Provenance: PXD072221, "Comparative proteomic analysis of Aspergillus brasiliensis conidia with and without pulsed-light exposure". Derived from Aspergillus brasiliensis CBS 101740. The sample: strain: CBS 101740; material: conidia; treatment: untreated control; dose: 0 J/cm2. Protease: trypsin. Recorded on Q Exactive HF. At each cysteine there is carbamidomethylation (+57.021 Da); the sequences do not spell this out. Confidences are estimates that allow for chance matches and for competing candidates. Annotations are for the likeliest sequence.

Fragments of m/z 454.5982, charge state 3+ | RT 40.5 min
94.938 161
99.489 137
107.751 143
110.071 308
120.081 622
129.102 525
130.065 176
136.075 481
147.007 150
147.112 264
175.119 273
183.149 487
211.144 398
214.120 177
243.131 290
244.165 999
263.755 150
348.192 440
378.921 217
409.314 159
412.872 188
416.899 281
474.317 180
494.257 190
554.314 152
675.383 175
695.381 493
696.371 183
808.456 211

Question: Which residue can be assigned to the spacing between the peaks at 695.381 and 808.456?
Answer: The gap comes to 113.075. The residue that fits is leucine or isoleucine (L/I), residue mass 113.084.

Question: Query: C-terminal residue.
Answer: Lysine, symbol K.

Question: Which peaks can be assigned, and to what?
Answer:
y1 +K	147.112
y4 +GSG	348.192
y5²⁺ +H	243.131
y7 +PL	695.381
y8 +I	808.456
y12³⁺	416.899
b2 +LP	211.144
b5 +LET	554.314
y1-H2O	129.102
a2	183.149
Imm-H	110.071

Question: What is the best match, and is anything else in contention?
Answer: LPLETIPLHGSGK (almost certain, 99%)